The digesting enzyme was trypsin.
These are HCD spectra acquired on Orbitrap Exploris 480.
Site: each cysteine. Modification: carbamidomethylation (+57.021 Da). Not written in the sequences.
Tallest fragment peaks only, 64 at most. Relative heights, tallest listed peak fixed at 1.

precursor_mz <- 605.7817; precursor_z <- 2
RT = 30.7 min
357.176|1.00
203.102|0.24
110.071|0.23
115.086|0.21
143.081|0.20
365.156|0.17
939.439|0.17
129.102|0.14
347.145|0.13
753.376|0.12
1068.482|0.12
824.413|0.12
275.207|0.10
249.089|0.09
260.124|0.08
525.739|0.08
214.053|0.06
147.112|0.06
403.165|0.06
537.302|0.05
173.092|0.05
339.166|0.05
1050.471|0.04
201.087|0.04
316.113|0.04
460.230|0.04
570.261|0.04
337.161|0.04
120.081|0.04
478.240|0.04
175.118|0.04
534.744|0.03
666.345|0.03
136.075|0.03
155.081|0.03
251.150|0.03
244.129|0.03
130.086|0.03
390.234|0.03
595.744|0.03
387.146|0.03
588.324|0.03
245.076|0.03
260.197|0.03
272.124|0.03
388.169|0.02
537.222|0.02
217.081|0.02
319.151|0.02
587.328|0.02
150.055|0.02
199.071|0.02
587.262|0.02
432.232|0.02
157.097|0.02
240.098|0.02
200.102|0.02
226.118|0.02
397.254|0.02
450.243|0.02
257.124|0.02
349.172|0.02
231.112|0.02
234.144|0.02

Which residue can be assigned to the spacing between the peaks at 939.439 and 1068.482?
The gap equals 129.043 and corresponds to glutamate (E), which has a residue mass of 129.043.

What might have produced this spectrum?
* AAEDASEFDKK (high, 99%)

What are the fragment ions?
[(115.09, "a2"), (120.08, "imm(F)"), (129.10, "y1-H2O"), (130.09, "y1-NH3"), (143.08, "b2"), (147.11, "y1"), (244.13, "a3"), (272.12, "b3"), (275.21, "y2"), (316.11, "internal AED"), (387.15, "b4"), (390.23, "y3"), (525.74, "y9-H2O++"), (534.74, "y9++"), (537.30, "y4"), (570.26, "y10++"), (666.35, "y5"), (753.38, "y6"), (824.41, "y7"), (939.44, "y8"), (1050.47, "y9-H2O"), (1068.48, "y9")]

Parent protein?
Protein disulfide-isomerase (DARMORV10_A08P28820.1, A0A817A6P2, Brassica napus), residues 152 to 162; number of other genes with the same peptide: 1.

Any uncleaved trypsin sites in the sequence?
The peptide has 1, after K10.

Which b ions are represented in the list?
b2, b3 and b4.